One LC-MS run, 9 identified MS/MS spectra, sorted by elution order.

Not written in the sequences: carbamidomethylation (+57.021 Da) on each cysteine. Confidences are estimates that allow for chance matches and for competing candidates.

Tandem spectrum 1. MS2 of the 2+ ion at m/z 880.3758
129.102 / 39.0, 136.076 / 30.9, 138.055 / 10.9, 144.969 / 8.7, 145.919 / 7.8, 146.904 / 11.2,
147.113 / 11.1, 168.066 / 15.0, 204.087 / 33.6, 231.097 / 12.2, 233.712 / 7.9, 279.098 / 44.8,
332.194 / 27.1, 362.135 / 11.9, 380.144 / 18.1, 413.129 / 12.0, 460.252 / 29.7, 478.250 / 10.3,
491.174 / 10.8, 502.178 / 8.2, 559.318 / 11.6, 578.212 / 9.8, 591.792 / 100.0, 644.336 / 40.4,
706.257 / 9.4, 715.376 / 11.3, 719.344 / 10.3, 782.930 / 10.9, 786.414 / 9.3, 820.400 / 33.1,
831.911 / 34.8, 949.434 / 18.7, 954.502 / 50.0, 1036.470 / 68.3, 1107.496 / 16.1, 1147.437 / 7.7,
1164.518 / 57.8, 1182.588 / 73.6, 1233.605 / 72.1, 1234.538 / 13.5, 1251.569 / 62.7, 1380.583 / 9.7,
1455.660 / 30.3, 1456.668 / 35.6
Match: YDTESGASETCVQNAK
Certainty: firm
Modifications: only the fixed ones; Mass error: +0.2 ppm; Protein: Smoothelin domain-containing protein (PSYICH_LOCUS10313, A0A9P0CW00)
Fragment matches: 147.113: y1; 332.194: y3; 460.252: y4; 559.318: y5; 719.344: y6; 820.400: y7; 949.434: y8; 1036.470: y9; 1107.496: y10; 1164.518: y11; 1251.569: y12; 1380.583: y13; 279.098: b2; 380.144: b3; 129.102: y1-H2O; 1234.538: y12-NH3; 362.135: b3-H2O; 491.174: b4-H2O; 578.212: b5-H2O; 706.257: b7-H2O; 231.097: TE internal; 136.076: imm(Y)

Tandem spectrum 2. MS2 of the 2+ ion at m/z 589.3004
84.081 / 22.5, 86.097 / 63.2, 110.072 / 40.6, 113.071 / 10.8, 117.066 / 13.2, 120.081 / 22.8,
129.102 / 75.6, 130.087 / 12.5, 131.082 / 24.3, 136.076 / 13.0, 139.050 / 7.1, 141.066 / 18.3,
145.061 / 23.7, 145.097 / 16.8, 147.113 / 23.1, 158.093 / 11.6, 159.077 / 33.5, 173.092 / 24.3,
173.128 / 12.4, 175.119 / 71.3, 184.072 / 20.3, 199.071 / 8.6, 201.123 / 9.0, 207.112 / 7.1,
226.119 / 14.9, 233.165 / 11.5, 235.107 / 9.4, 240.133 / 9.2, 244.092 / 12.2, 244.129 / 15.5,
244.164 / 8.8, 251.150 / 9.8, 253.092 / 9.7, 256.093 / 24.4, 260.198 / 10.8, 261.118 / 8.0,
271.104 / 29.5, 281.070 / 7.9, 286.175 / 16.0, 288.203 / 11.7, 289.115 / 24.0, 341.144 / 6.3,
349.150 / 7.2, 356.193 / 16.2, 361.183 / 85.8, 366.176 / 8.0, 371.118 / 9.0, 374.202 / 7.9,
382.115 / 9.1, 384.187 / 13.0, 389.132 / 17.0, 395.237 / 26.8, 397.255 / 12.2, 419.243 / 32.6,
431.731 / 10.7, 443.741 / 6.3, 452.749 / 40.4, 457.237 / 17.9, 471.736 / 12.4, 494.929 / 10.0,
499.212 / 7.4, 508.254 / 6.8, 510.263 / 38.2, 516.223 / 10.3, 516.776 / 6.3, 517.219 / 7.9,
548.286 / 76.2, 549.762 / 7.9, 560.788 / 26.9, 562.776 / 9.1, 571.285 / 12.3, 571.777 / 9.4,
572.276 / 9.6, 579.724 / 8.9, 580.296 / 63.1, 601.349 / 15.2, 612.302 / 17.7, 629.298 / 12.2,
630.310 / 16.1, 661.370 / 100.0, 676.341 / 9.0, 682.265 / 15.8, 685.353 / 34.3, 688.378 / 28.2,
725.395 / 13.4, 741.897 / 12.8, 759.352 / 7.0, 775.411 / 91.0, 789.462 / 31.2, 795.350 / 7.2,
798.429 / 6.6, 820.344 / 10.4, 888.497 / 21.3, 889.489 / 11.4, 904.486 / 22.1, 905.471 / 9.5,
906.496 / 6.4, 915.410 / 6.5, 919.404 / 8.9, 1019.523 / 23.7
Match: GTDDKLEMIR
Certainty: firm
Modifications: none; Mass error: +4.6 ppm; Protein: 14-3-3 protein epsilon (PSYICH_LOCUS3145, A0A9P0CH04)
Fragment matches: 175.119: y1; 288.203: y2; 419.243: y3; 548.286: y4; 661.370: y5; 789.462: y6; 395.237: y6²⁺; 904.486: y7; 452.749: y7²⁺; 1019.523: y8; 510.263: y8²⁺; 560.788: y9²⁺; 159.077: b2; 389.132: b4; 517.219: b5; 630.310: b6; 759.352: b7; 158.093: y1-NH3; 443.741: y7-H2O²⁺; 141.066: b2-H2O; 256.093: b3-H2O; 371.118: b4-H2O; 499.212: b5-H2O; 612.302: b6-H2O; 131.082: a2; 580.296: prec-H2O²⁺; 244.129: DK internal; 84.081: imm(K-NH3); 86.097: imm(L/I)
Another precursor seems to contribute: GSGSISSGFHLK [z=2] - 145.061: b2; 147.113: y1; 260.198: y2; 289.115: b4; 397.255: y3; 601.349: y5; 688.378: y6; 775.411: y7; 888.497: y8

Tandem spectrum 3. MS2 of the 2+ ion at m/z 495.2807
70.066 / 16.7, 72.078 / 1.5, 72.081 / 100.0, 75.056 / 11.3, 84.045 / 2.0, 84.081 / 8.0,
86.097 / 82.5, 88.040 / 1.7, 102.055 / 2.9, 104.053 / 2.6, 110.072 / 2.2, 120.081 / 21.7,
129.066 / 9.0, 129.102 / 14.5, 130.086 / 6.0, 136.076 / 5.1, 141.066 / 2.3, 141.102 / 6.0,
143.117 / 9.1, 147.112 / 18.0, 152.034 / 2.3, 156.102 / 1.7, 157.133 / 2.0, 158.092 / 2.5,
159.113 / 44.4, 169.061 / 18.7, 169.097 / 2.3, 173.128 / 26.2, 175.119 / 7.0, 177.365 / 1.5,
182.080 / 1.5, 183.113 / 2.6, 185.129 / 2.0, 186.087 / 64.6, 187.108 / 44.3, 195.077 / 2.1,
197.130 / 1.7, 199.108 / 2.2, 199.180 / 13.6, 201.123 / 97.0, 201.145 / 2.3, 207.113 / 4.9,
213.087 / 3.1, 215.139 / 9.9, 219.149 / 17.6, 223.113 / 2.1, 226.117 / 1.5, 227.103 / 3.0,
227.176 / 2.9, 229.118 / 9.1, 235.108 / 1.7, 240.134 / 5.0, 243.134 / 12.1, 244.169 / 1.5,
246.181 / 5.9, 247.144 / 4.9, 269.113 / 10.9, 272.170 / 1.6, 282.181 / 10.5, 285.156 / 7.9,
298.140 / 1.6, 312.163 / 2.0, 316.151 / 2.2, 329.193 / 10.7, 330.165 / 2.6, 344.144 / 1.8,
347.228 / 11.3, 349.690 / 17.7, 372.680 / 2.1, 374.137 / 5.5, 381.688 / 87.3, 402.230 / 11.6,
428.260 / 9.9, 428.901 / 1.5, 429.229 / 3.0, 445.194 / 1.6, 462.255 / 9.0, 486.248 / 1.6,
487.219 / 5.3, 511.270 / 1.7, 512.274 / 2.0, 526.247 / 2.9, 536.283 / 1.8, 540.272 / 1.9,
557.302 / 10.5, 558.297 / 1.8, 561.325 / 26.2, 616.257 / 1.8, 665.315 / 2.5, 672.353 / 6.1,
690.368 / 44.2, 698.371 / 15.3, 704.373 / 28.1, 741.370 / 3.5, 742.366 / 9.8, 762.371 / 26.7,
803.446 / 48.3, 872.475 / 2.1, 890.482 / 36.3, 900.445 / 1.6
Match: VSIEVDTVK
Certainty: firm
Modifications: none; Mass error: +2.8 ppm; Protein: Titin (PSYICH_LOCUS13790, A0A9P0D7V0)
Fragment matches: 147.112: y1; 246.181: y2; 347.228: y3; 462.255: y4; 561.325: y5; 690.368: y6; 803.446: y7; 402.230: y7²⁺; 890.482: y8; 187.108: b2; 429.229: b4; 129.102: y1-H2O; 130.086: y1-NH3; 672.353: y6-H2O; 872.475: y8-H2O; 169.097: b2-H2O; 282.181: b3-H2O; 159.113: a2; 173.128: SI-CO internal; 183.113: SI-H2O internal; 201.123: SI internal; 215.139: IE-CO internal; 229.118: EV internal; 243.134: IE internal; 298.140: VDT-H2O internal; 316.151: VDT internal; 330.165: SIE internal; 344.144: EVD internal; 445.194: EVDT internal; 72.081: imm(V); 84.045: imm(E-H2O); 84.081: imm(K-NH3); 86.097: imm(L/I); 88.040: imm(D); 102.055: imm(E)

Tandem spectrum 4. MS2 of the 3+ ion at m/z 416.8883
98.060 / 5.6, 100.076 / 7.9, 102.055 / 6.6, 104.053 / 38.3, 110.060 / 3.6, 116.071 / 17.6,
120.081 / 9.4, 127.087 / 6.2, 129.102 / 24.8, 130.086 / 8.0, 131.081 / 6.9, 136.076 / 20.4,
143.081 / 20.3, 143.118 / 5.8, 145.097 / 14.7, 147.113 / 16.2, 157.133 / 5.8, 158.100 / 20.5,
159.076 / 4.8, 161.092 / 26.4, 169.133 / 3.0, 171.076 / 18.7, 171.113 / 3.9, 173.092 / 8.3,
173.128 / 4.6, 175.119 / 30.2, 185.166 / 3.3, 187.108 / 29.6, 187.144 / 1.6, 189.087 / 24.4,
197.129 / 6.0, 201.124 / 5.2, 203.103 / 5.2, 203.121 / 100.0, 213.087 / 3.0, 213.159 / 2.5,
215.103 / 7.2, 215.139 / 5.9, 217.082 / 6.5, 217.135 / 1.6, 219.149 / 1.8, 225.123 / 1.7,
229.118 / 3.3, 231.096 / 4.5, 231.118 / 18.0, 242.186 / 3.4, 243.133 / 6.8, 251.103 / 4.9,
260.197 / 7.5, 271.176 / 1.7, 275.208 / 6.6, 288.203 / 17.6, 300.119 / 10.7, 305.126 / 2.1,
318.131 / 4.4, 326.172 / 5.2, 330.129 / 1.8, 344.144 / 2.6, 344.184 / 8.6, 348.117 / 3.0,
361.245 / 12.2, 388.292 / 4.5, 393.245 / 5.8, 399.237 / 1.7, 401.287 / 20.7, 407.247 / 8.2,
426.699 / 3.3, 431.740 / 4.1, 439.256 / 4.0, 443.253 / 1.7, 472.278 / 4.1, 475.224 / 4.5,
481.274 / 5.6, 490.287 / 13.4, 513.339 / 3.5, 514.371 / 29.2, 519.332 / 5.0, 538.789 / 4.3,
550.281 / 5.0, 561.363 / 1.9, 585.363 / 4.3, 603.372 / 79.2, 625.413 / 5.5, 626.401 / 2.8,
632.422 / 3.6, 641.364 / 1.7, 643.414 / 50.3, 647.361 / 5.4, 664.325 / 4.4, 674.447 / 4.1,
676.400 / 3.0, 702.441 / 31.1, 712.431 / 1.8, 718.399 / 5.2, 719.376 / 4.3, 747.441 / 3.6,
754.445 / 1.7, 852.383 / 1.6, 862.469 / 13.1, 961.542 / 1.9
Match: ATDVDDLMLKK
Certainty: good
Modifications: none; Mass error: -0.1 ppm; Protein: Sarcosine dehydrogenase (PSYICH_LOCUS4877, A0A9P0GBV2)
Fragment matches: 147.113: y1; 275.208: y2; 388.292: y3; 519.332: y4; 632.422: y5; 747.441: y6; 862.469: y7; 431.740: y7²⁺; 961.542: y8; 481.274: y8²⁺; 538.789: y9²⁺; 173.092: b2; 129.102: y1-H2O; 130.086: y1-NH3; 145.097: a2; 104.053: imm(M)
Another precursor seems to contribute: MVIETLK [z=2] - 231.118: b2; 260.197: y2; 361.245: y3; 490.287: y4; 603.372: y5; 702.441: y6

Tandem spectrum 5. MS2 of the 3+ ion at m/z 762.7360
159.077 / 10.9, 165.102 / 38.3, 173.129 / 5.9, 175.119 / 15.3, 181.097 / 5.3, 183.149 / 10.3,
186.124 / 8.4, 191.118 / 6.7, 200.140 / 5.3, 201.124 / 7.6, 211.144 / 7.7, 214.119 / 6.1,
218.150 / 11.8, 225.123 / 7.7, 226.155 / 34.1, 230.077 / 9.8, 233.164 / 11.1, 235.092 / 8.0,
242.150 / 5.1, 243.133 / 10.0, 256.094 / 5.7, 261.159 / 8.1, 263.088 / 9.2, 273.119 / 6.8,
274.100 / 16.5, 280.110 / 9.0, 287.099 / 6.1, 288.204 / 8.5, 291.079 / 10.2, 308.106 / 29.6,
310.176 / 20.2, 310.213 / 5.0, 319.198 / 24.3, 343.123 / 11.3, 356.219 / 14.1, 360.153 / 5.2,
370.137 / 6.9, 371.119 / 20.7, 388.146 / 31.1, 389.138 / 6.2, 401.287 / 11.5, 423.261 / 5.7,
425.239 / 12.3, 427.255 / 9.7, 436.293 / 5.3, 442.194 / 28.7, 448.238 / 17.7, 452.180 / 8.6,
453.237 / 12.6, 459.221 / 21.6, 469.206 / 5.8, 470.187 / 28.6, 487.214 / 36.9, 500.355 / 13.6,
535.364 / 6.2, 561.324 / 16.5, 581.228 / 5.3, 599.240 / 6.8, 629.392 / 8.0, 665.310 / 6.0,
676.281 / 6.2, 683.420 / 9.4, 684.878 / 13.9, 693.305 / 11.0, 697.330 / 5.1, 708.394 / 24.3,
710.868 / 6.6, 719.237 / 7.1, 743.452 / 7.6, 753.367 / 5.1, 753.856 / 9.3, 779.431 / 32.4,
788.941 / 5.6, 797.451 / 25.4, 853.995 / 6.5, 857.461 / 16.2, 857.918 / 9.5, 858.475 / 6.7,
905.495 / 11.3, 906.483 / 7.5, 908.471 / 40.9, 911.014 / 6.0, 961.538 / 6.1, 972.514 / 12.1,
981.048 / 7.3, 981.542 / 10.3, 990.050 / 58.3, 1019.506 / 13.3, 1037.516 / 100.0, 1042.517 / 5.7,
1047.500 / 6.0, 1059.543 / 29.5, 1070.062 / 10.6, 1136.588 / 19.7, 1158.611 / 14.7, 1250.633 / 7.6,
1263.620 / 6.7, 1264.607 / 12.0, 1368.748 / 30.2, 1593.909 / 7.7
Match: FCGTNLPKPIVSDNNEVIIR
Certainty: firm
Modifications: only the fixed ones; Mass error: +1.0 ppm; Protein: Cubilin (PSYICH_LOCUS4490, A0A9P0G9V9)
Fragment matches: 175.119: y1; 288.204: y2; 401.287: y3; 500.355: y4; 629.392: y5; 972.514: y8; 1059.543: y9; 1158.611: y10; 1368.748: y12; 684.878: y12²⁺; 1593.909: y14; 797.451: y14²⁺; 853.995: y15²⁺; 911.014: y16²⁺; 961.538: y17²⁺; 990.050: y18²⁺; 1070.062: y19²⁺; 308.106: b2; 693.305: b6; 1042.517: y9-NH3; 788.941: y14-NH3²⁺; 981.048: y18-H2O²⁺; 981.542: y18-NH3²⁺; 676.281: b6-NH3; 280.110: a2; 665.310: a6; 273.119: GTN internal; 310.213: PIV internal; 436.293: LPKP internal; 535.364: PKPIV internal
Another precursor seems to contribute: TGDNVEEAFLETAK [z=2] - 159.077: b2; 218.150: y2; 319.198: y3; 388.146: b4; 448.238: y4; 487.214: b5; 561.324: y5; 708.394: y6; 779.431: y7; 908.471: y8; 1037.516: y9; 1136.588: y10; 1250.633: y11

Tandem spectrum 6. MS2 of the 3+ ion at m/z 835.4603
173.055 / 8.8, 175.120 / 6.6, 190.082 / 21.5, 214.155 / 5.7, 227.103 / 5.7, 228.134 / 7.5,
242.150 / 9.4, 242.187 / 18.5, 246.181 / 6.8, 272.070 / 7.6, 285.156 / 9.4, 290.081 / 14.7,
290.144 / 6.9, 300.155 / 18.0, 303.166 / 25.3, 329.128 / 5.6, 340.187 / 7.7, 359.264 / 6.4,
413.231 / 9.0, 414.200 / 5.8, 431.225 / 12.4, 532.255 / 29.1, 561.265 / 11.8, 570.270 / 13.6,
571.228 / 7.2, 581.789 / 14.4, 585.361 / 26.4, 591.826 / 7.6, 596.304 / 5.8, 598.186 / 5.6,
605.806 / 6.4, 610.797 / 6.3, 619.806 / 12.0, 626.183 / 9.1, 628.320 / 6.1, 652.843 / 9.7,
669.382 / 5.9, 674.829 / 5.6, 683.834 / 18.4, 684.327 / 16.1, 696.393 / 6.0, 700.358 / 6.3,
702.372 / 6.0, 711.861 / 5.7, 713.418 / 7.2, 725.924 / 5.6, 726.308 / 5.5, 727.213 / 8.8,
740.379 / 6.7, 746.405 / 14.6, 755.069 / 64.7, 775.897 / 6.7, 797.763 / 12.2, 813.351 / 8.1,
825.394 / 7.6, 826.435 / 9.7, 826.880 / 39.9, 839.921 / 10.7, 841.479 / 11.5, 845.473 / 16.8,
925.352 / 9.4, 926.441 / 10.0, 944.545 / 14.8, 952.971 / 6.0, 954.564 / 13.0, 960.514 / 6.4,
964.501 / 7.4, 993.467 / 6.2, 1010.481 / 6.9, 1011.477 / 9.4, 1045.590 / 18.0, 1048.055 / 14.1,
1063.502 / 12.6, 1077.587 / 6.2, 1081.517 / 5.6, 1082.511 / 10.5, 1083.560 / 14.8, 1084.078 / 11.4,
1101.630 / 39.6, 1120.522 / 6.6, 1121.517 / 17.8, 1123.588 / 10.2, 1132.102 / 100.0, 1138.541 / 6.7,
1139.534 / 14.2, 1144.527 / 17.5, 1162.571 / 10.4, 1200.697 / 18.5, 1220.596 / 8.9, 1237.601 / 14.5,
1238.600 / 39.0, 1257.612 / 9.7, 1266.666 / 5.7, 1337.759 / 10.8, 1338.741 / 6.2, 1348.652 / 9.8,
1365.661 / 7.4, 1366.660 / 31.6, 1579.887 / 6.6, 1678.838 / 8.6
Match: IKPACNQIELHVFLQQPELVK
Certainty: firm
Modifications: only the fixed ones; Mass error: -1.2 ppm; Protein: NADP-dependent oxidoreductase domain-containing protein (PSYICH_LOCUS2771, A0A9P0CIH6)
Fragment matches: 246.181: y2; 359.264: y3; 585.361: y5; 713.418: y6; 841.479: y7; 954.564: y8; 1101.630: y9; 1200.697: y10; 1337.759: y11; 669.382: y11²⁺; 725.924: y12²⁺; 1579.887: y13; 1048.055: y17²⁺; 1132.102: y19²⁺; 755.069: y19³⁺; 797.763: y20³⁺; 242.187: b2; 652.843: b11²⁺; 702.372: b12²⁺; 960.514: b16²⁺; 696.393: y6-NH3; 1123.588: y19-NH3²⁺; 329.128: PAC internal; 340.187: PEL internal; 571.228: PACNQ internal

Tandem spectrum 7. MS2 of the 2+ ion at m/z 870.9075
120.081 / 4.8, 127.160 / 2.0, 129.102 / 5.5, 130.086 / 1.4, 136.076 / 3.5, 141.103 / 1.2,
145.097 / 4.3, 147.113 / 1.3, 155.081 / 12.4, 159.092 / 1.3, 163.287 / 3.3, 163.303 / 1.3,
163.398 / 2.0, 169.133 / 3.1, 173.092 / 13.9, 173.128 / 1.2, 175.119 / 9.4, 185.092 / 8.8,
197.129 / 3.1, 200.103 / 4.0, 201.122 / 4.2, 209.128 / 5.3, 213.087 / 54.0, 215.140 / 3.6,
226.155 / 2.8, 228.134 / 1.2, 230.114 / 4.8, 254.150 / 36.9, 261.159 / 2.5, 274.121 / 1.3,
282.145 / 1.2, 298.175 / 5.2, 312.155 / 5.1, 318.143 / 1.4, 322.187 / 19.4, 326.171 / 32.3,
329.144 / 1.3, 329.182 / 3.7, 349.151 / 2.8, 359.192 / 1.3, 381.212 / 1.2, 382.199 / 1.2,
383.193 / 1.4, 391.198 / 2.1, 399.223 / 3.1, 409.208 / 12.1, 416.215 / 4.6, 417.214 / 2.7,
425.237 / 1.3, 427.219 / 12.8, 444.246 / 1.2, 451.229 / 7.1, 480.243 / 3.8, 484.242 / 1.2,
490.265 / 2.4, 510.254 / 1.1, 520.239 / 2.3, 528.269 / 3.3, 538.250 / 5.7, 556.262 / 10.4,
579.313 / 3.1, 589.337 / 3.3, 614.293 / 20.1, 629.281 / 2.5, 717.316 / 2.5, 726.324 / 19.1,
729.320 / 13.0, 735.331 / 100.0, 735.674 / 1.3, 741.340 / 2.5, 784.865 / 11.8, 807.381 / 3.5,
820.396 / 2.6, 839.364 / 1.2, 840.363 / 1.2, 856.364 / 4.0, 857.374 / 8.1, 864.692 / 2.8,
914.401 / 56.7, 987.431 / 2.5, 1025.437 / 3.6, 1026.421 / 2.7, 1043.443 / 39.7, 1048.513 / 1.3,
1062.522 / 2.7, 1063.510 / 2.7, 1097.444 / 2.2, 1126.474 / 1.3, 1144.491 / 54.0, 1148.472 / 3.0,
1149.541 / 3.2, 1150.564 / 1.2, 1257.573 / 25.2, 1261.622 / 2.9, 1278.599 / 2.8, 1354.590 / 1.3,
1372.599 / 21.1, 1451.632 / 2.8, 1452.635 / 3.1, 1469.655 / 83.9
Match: ATVPDLTEGQDYEFR
Certainty: firm
Modifications: none; Mass error: +0.1 ppm; Protein: non-specific serine/threonine protein kinase (PSYICH_LOCUS4557, A0A9P0CR31)
Fragment matches: 175.119: y1; 322.187: y2; 451.229: y3; 614.293: y4; 729.320: y5; 857.374: y6; 914.401: y7; 1043.443: y8; 1144.491: y9; 1257.573: y10; 1372.599: y11; 1469.655: y12; 735.331: y12²⁺; 784.865: y13²⁺; 173.092: b2; 484.242: b5; 839.364: y6-H2O; 1025.437: y8-H2O; 1026.421: y8-NH3; 1126.474: y9-H2O; 1354.590: y11-H2O; 1451.632: y12-H2O; 1452.635: y12-NH3; 726.324: y12-H2O²⁺; 155.081: b2-H2O; 254.150: b3-H2O; 579.313: b6-H2O; 145.097: a2; 169.133: VP-CO internal; 173.128: TV-CO internal; 185.092: PD-CO internal; 197.129: VP internal; 201.122: TV internal; 213.087: PD internal; 215.140: LT internal; 298.175: TVP internal; 312.155: VPD internal; 326.171: PDL internal; 425.237: VPDL internal; 427.219: PDLT internal; 556.262: PDLTE internal; 120.081: imm(F); 136.076: imm(Y); 840.363: y6-H2O+i

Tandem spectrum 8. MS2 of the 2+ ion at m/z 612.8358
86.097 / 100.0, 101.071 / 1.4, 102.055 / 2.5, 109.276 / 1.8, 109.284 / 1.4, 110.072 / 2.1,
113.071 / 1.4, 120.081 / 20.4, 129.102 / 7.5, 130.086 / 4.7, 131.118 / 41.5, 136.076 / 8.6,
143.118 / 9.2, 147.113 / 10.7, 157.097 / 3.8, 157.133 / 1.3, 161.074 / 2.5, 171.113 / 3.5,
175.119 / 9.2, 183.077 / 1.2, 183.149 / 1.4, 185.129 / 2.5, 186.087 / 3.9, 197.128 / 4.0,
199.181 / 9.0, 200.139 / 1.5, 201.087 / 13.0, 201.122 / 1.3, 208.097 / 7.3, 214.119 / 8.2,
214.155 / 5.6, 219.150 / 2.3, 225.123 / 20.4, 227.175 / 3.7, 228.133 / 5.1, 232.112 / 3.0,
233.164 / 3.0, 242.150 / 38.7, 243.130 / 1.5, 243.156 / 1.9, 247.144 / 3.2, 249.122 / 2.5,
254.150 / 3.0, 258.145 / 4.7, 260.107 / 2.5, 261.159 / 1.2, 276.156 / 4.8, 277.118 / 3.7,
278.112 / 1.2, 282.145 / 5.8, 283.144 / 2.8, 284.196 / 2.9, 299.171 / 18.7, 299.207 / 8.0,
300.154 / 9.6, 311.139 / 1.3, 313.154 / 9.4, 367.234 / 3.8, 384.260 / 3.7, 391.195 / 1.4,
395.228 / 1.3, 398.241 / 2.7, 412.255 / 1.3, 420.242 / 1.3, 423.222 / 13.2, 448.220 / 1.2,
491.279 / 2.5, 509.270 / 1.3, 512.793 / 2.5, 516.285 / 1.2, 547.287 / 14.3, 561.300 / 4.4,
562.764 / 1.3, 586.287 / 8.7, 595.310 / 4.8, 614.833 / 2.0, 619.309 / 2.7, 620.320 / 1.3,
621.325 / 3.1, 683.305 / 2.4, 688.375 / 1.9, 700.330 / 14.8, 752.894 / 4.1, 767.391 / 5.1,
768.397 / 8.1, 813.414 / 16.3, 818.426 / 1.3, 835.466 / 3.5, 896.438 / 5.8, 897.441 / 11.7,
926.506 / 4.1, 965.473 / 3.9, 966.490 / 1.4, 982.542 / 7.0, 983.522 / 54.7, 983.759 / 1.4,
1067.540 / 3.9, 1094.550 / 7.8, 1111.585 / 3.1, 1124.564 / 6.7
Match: LQGLLNYFEK
Certainty: firm
Modifications: none; Mass error: +1.7 ppm; Protein: BAG family molecular chaperone regulator 2 (PSYICH_LOCUS8094, A0A9P0G9Q0)
Fragment matches: 147.113: y1; 276.156: y2; 423.222: y3; 586.287: y4; 700.330: y5; 813.414: y6; 926.506: y7; 983.522: y8; 1111.585: y9; 242.150: b2; 299.171: b3; 412.255: b4; 129.102: y1-H2O; 130.086: y1-NH3; 258.145: y2-H2O; 683.305: y5-NH3; 966.490: y8-NH3; 1094.550: y9-NH3; 547.287: y9-H2O²⁺; 225.123: b2-NH3; 282.145: b3-NH3; 395.228: b4-NH3; 214.155: a2; 384.260: a4; 143.118: GL-CO internal; 171.113: GL internal; 186.087: QG internal; 199.181: LL-CO internal; 200.139: LN-CO internal; 227.175: LL internal; 228.133: LN internal; 249.122: FE-CO internal; 277.118: FE internal; 278.112: NY internal; 283.144: YF-CO internal; 284.196: GLL internal; 311.139: YF internal; 391.195: LNY internal; 398.241: GLLN internal; 86.097: imm(L/I); 101.071: imm(Q); 102.055: imm(E); 120.081: imm(F); 136.076: imm(Y)

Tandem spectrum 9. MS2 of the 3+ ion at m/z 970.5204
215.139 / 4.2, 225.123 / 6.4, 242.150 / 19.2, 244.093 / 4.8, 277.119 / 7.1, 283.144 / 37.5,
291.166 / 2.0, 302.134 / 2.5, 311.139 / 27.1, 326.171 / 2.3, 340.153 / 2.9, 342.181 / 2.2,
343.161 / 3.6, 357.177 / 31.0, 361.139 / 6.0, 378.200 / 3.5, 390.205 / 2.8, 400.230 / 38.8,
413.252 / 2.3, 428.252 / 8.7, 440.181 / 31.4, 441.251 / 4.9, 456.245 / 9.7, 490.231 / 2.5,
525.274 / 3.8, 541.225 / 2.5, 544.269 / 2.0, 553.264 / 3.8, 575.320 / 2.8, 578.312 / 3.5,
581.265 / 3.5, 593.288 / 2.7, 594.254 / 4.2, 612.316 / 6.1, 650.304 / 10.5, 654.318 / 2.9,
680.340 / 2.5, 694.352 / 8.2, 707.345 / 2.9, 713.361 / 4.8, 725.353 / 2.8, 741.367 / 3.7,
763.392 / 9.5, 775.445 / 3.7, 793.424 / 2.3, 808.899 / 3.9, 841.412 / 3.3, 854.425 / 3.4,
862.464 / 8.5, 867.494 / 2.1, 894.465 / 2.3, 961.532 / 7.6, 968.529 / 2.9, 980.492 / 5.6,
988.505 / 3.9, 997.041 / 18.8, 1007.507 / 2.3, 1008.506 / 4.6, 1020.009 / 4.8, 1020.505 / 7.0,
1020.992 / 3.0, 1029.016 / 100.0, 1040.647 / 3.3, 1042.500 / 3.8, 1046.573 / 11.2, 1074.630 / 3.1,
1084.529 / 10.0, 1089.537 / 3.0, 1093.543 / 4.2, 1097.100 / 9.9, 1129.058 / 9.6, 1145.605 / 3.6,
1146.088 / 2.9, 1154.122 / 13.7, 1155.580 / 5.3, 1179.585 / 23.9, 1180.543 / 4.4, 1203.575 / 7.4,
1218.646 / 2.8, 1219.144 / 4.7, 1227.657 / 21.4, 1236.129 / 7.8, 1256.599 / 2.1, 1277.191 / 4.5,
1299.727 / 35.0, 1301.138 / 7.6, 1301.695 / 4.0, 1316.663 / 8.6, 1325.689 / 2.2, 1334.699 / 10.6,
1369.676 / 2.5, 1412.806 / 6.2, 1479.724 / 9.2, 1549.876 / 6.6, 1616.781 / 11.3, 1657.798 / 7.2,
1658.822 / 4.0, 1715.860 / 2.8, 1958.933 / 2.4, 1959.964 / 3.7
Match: LQDVFNTVGSDAIHLPQIVVLGSQSSGK
Certainty: firm
Modifications: none; Mass error: +3.4 ppm; Protein: dynamin GTPase (PSYICH_LOCUS13350, A0A9P0D386)
Fragment matches: 291.166: y3; 378.200: y4; 593.288: y6; 650.304: y7; 763.392: y8; 862.464: y9; 961.532: y10; 1074.630: y11; 1299.727: y13; 1412.806: y14; 1549.876: y15; 775.445: y15²⁺; 867.494: y17²⁺; 968.529: y19²⁺; 997.041: y20²⁺; 1046.573: y21²⁺; 1097.100: y22²⁺; 1154.122: y23²⁺; 1227.657: y24²⁺; 1277.191: y25²⁺; 1334.699: y26²⁺; 242.150: b2; 357.177: b3; 456.245: b4; 1145.605: y23-NH3²⁺; 1218.646: y24-H2O²⁺; 1219.144: y24-NH3²⁺; 1325.689: y26-H2O²⁺; 225.123: b2-NH3; 340.153: b3-NH3; 1479.724: b14-H2O; 1301.695: b25-NH3²⁺; 428.252: a4; 343.161: QDV internal; 490.231: QDVF internal

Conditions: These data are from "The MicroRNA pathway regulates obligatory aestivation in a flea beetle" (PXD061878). This one is from Psylliodes chrysocephalus. Digestion enzyme: trypsin. Fragmentation by HCD; spectra measured on Q Exactive.